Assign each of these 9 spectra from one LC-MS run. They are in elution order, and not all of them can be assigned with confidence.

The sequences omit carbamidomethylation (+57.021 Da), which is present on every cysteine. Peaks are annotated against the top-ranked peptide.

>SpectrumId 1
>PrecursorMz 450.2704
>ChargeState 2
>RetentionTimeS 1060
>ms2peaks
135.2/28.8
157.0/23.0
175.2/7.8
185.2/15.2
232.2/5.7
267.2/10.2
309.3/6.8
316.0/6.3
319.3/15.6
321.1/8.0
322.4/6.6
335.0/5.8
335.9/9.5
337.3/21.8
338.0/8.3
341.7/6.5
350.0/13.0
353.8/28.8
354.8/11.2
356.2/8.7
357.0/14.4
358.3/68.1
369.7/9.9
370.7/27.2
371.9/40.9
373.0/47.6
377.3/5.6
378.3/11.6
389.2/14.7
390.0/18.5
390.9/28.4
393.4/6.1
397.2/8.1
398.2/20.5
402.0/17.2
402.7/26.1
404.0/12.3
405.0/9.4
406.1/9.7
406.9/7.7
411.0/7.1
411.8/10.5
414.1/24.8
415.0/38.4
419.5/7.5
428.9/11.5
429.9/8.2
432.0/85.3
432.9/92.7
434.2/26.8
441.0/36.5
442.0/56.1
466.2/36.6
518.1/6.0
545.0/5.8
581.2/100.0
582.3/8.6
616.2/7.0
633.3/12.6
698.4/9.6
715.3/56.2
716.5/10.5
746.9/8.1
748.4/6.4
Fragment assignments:
ion	m/z
y2 +NK[+6.0201]	267.2
y4 +AQ	466.2
y5 +D	581.2
y6 +K[+6.0201]	715.3
y6++	358.3
y7++ +L	415.0
b2 +AL	185.2
b3 +K[+6.0201]	319.3
b4 +D	434.2
b6 +AQ	633.3
y1-H2O	135.2
y3-H2O	377.3
y6-NH3	698.4
b6-NH3	616.2
a2	157.0
parent-H2O++	441.0
y5 isotope	582.3
y6 isotope	716.5
Candidates, best first:
* ALK[+6.0201]DAQNK[+6.0201] | 99%

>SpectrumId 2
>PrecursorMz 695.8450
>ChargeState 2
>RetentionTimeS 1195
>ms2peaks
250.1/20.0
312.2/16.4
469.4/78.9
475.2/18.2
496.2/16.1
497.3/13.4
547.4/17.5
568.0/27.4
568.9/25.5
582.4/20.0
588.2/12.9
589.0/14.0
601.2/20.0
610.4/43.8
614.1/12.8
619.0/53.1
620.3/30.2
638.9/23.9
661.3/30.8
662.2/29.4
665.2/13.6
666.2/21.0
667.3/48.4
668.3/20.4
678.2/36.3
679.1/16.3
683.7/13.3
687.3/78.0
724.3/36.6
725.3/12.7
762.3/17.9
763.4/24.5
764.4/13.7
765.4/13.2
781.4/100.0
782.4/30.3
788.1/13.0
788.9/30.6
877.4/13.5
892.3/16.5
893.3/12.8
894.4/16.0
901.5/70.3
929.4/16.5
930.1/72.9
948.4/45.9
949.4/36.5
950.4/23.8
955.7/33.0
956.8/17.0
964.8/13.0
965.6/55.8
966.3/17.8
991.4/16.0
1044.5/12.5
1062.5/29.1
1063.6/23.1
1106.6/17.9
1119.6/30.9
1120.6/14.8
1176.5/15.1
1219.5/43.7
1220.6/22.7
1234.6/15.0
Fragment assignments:
ion	m/z
y8	724.3
y9 +G	781.4
y10++ +R	469.4
y13++ +P[+15.9949]GE	619.0
b6	610.4
b10	894.4
b11 +P	991.4
b12 +A	1062.5
b13 +G	1119.6
b3-H2O	250.1
b10-NH3	877.4
b12-H2O	1044.5
y7 or b7	667.3
y8 isotope	725.3
y9 isotope	782.4
b12 isotope	1063.6
b13 isotope	1120.6
Candidates, best first:
* GPP[+15.9949]GERGGP[+15.9949]GPAGPR | 75%

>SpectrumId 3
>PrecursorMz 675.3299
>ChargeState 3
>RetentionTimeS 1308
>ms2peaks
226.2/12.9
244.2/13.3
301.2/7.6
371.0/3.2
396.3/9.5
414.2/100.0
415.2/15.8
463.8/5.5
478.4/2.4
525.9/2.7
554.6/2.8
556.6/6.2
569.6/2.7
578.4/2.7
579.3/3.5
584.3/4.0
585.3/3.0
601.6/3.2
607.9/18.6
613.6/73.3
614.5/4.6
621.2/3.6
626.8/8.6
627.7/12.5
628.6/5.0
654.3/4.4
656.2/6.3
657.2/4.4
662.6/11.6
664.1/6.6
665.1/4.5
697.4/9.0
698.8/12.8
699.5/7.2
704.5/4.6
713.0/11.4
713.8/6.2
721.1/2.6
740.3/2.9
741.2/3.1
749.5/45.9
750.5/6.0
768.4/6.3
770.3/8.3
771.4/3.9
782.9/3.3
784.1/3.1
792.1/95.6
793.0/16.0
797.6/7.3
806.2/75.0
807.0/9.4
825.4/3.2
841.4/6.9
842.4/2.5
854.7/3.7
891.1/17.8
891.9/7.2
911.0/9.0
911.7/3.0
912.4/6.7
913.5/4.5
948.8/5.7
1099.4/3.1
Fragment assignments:
ion	m/z
y2 +PK	244.2
y3 +G	301.2
y4 +P[+15.9949]	414.2
y7 +P[+15.9949]GI	697.4
y9 +GS	841.4
y10 +A	912.4
y13++ +RGE	627.7
y19+++	613.6
b8	770.3
b9++ +R	463.8
b16++	749.5
b17++ +I	806.2
b19++ +P[+15.9949]G	891.1
b20+++ +P	626.8
y2-H2O	226.2
y4-H2O	396.3
y4 isotope	415.2
b8 isotope	771.4
y9 isotope	842.4
y10 isotope	913.5
Candidates, best first:
* GEP[+15.9949]GARGERGEAGSP[+15.9949]GIP[+15.9949]GPK | 35%

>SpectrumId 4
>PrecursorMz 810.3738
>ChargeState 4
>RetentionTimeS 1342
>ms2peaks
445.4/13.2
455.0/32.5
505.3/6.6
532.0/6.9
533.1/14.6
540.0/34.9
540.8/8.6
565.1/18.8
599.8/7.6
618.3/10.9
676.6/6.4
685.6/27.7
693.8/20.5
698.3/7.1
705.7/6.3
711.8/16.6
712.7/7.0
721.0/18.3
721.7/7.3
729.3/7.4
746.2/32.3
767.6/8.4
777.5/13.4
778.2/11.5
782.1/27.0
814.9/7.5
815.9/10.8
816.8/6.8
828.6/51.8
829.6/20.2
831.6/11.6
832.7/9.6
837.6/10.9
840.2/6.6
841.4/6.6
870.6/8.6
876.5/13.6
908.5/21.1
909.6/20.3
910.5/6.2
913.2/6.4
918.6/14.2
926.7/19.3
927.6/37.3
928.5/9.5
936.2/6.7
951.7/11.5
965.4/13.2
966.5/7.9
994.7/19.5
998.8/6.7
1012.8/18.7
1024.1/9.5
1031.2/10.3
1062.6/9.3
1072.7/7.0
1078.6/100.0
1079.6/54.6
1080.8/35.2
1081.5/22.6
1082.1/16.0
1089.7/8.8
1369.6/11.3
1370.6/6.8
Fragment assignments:
ion	m/z
y5	445.4
y10	908.5
y10++	455.0
y11 +G	965.4
y12 +P[+15.9949]	1078.6
y12++	540.0
y19++	841.4
y21++ +P[+15.9949]G	926.7
y21+++	618.3
y23++ +GS	998.8
b18++	814.9
b21++ +PGA	927.6
b15-H2O	1369.6
b23++ or b34+++	1012.8
y11 isotope	966.5
y12 isotope	1079.6
Candidates, best first:
* DGSP[+15.9949]GGKGDRGENGSP[+15.9949]GAPGAP[+15.9949]GHP[+15.9949]GPP[+15.9949]GPVGPSGK | 20%
* DGSP[+15.9949]GGKGDRGENGSP[+15.9949]GAP[+15.9949]GAPGHP[+15.9949]GPP[+15.9949]GPVGPSGK | 10%
The peaks do not settle the modification site.

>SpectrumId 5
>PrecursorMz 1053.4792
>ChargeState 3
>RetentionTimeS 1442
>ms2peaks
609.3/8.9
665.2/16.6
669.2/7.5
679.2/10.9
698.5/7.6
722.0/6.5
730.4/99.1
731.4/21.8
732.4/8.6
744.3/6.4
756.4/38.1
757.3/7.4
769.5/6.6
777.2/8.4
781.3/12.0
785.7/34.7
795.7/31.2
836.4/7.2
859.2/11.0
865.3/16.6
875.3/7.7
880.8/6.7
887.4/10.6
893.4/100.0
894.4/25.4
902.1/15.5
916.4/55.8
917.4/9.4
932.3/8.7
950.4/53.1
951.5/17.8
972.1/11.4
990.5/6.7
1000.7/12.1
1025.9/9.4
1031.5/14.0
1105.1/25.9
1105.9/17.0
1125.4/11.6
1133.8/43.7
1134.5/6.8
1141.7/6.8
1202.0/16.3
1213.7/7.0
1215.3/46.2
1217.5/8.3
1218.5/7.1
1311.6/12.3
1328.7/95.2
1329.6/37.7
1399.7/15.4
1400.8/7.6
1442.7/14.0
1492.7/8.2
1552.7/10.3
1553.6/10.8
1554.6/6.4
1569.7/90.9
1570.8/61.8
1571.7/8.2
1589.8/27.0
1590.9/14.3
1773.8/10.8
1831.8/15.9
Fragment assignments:
ion	m/z
y7	730.4
y9 +GE	916.4
y13	1328.7
y14 +A	1399.7
y16 +P[+15.9949]G	1569.7
y16++	785.7
y17++ +F	859.2
y18 +G	1773.8
y18++	887.4
y23++	1105.1
y24++ +G	1133.8
y25++ +H	1202.0
b8	756.4
b9 +H	893.4
b10 +G	950.4
b13 +PP[+15.9949]G	1217.5
b16 +PAG	1442.7
b16++	722.0
b17 +F	1589.8
b17++	795.7
b19++ +P[+15.9949]G	880.8
b26++	1215.3
b32++	1492.7
y13-NH3	1311.6
y16-NH3	1552.7
b9-H2O	875.3
b10-H2O	932.3
b7-H2O or b13++	609.3
y7 isotope	731.4
b8 isotope	757.3
b9 isotope	894.4
y9 isotope	917.4
b10 isotope	951.5
b13 isotope	1218.5
y13 isotope	1329.6
y14 isotope	1400.8
y16-NH3 isotope	1553.6
y16 isotope	1570.8
b17 isotope	1590.9
Candidates, best first:
* GGP[+15.9949]GERGEHGPP[+15.9949]GPAGFP[+15.9949]GAP[+15.9949]GQNGEP[+15.9949]GAKGER | 35%

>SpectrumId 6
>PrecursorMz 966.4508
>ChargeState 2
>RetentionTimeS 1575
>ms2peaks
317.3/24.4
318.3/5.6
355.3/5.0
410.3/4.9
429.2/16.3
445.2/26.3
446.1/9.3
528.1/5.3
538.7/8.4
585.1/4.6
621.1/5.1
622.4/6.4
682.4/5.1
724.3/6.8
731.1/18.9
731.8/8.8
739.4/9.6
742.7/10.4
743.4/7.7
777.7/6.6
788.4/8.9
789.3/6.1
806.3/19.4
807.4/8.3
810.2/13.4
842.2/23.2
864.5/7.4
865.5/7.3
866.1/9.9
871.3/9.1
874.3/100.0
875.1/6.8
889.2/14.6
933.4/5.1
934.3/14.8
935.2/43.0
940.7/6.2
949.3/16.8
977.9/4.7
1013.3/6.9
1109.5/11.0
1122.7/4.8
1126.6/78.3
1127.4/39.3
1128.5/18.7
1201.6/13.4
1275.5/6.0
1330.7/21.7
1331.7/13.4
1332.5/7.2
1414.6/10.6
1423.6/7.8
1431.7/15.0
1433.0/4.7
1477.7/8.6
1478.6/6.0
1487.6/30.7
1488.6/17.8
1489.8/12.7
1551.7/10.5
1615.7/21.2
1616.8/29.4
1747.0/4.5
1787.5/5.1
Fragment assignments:
ion	m/z
y3 +P[+15.9949]GK	317.3
y5 +GA	445.2
y12	1126.6
y14 +GF	1330.7
y15 +M[+15.9949]	1477.7
y15++	739.4
y18 +P[+15.9949]GV	1747.0
y18++	874.3
b8	806.3
b12	1201.6
b15 +GND	1487.6
b17 +GA	1615.7
y12-NH3	1109.5
y17-NH3	1616.8
b6-NH3	585.1
b8-H2O	788.4
y5 isotope	446.1
b8 isotope	807.4
y12 isotope	1127.4
y14 isotope	1331.7
y15 isotope	1478.6
b15 isotope	1488.6
Candidates, best first:
* GQP[+15.9949]GVM[+15.9949]GFP[+15.9949]GPKGNDGAP[+15.9949]GK | 65%

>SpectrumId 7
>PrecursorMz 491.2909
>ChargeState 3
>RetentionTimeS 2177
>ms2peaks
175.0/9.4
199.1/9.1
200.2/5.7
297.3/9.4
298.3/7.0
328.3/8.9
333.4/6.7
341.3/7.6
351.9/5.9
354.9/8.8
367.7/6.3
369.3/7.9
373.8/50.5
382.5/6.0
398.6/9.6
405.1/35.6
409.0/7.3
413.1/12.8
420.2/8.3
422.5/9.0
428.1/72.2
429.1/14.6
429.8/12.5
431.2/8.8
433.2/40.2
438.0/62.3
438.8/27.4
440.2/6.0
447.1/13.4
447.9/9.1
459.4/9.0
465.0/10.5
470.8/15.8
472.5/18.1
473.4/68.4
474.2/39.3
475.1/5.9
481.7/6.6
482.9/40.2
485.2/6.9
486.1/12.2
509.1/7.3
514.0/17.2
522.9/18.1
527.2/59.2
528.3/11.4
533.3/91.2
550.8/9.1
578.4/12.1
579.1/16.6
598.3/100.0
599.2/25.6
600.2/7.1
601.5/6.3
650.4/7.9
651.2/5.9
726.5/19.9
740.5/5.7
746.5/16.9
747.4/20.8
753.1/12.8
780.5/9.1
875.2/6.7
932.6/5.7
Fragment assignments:
ion	m/z
y3 +STK[+6.0201]	341.3
y4 +S	428.1
y5 +V	527.2
y6 +A	598.3
y7 +Q	726.5
b5	578.4
b7 +PA	746.5
b7++	373.8
b8++ +Q	438.0
b9++ +A	473.4
b10++ +V	522.9
a2	199.1
y4 isotope	429.1
y5 isotope	528.3
y6 isotope	599.2
Candidates, best first:
* ILHLTPAQAVSSTK[+6.0201] | 90%

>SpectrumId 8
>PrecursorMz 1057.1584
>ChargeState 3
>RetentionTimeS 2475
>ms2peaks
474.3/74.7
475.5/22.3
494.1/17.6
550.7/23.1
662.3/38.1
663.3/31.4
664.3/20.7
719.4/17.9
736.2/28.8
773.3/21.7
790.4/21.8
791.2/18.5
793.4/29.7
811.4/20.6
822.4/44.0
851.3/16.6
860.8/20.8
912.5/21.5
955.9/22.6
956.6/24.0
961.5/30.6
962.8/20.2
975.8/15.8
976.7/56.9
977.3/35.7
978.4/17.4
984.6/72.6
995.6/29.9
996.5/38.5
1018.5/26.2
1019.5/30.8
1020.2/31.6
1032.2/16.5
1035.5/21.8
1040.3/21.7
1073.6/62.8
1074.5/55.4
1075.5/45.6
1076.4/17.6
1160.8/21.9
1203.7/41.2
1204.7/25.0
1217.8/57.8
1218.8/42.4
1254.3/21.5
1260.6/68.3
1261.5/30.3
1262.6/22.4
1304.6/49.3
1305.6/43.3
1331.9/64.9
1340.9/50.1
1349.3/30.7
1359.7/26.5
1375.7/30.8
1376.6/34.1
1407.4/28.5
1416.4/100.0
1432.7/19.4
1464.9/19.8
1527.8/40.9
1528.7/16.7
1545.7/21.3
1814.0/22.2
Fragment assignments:
ion	m/z
y4	474.3
y6 +GM	662.3
y7 +Q	790.4
y10 +P[+15.9949]GL	1073.6
y13 +SGS	1304.6
y14 +A	1375.7
y15 +G	1432.7
y16 +P[+15.9949]	1545.7
y25++	1160.8
y27++ +GG	1217.8
y33+++	995.6
b10	793.4
b13 +GKG	1035.5
b15 +PA	1203.7
b16 +G	1260.6
b19 +PP[+15.9949]G	1527.8
b24++	977.3
b9-NH3	719.4
b12-NH3	961.5
b13-NH3	1018.5
b25-H2O++	996.5
b18++ or b9	736.2
y7-NH3 or y16++	773.3
y22++ or y34+++	1019.5
b15 isotope	1204.7
b16 isotope	1261.5
y13 isotope	1305.6
Candidates, best first:
* GGAGPPGP[+15.9949]EGGKGPAGPP[+15.9949]GPP[+15.9949]GASGSP[+15.9949]GLQGMP[+15.9949]GER | 45%
* GGAGPP[+15.9949]GPEGGKGPAGP[+15.9949]PGPP[+15.9949]GASGSP[+15.9949]GLQGMP[+15.9949]GER | 20%
The peaks do not settle the modification site.

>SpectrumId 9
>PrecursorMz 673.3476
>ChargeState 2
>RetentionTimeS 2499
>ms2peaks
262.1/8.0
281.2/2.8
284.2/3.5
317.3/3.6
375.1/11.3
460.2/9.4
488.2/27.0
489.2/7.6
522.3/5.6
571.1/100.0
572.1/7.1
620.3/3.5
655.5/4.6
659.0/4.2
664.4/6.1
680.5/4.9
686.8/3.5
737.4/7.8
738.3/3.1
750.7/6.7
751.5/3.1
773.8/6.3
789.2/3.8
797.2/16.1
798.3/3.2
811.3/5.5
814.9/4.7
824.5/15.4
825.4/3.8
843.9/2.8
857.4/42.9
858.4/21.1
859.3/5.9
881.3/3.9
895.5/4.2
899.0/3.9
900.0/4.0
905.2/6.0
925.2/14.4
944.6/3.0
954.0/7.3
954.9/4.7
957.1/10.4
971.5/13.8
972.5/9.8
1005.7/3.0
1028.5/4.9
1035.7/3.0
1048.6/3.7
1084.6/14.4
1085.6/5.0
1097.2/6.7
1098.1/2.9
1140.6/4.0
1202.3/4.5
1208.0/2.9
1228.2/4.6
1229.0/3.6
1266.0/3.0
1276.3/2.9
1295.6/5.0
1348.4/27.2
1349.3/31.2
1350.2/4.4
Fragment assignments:
ion	m/z
y3 +AGK[+6.0201]	281.2
y7	680.5
y8 +G	737.4
y9 +S	824.5
y10 +F	971.5
y11 +L	1084.6
b2 +NM[+15.9949]	262.1
b3 +L	375.1
b4 +F	522.3
b8	881.3
b10-NH3	1048.6
parent-H2O++	664.4
y8 isotope	738.3
y9 isotope	825.4
y10 isotope	972.5
y11 isotope	1085.6
Candidates, best first:
* NM[+15.9949]LFSGTNIAAGK[+6.0201] | 90%

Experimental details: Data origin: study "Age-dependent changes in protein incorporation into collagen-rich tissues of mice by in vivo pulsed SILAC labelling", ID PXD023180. Sample origin: Mus musculus. The proteins underwent trypsin digestion. Fragmentation: CID. Fragment m/z values are accurate only to about 0.5.